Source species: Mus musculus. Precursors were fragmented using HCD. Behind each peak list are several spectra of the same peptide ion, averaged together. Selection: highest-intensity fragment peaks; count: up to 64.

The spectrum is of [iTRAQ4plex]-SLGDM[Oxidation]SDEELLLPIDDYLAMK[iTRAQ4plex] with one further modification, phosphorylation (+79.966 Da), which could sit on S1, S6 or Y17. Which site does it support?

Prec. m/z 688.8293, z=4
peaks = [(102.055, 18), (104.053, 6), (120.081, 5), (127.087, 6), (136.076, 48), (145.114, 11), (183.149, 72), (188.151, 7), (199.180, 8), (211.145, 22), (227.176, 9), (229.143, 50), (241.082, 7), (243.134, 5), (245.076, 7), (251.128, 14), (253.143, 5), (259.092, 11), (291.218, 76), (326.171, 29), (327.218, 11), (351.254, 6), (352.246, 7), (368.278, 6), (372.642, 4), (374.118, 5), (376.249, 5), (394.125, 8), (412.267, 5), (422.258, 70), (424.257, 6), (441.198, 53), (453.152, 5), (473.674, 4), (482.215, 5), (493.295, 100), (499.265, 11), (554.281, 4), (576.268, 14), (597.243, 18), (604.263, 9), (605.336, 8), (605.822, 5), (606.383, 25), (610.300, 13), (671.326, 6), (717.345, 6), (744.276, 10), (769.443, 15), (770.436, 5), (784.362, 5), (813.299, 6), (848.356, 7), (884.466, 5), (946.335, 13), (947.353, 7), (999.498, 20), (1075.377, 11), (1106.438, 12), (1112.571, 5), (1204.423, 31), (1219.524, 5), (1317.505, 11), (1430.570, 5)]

The answer is S1, corresponding to [iTRAQ4plex]-S[Phospho]LGDM[Oxidation]SDEELLLPIDDYLAMK[iTRAQ4plex]. The ion evidence from b3 at 482.215, b4 at 597.243 and b5 at 744.276 matches a modified S1 and not a modification on S6. Evidence: b4 at 597.243, y7 at 999.498 and b9 at 1204.423. Fits S1. Does not fit Y17.

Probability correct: 0.99
Peak labels: 102.055 = immonium E, 104.053 = immonium M, 136.076 = immonium Y, 183.149 = internal LP-28, 199.180 = internal LL-28, 211.145 = internal LP, 227.176 = internal LL, 241.082 = internal EE-18, 243.134 = internal EL, 245.076 = internal DE, 259.092 = internal EE, 291.218 = y1, 326.171 = internal PID, 327.218 = b2-98, 374.118 = internal DEE, 394.125 = internal DDY, 422.258 = y2, 441.198 = internal PIDD, 482.215 = b3, 493.295 = y3, 499.265 = b4-98, 597.243 = b4, 604.263 = internal PIDDY, 606.383 = y4, 717.345 = internal PIDDYL, 744.276 = b5, 769.443 = y5, 770.436 = y5+i, 813.299 = b6-18, 848.356 = b7-98, 884.466 = y6, 946.335 = b7, 947.353 = b7+i, 999.498 = y7, 1075.377 = b8, 1106.438 = b9-98, 1112.571 = y8, 1204.423 = b9, 1219.524 = b10-98, 1317.505 = b10, 1430.570 = b11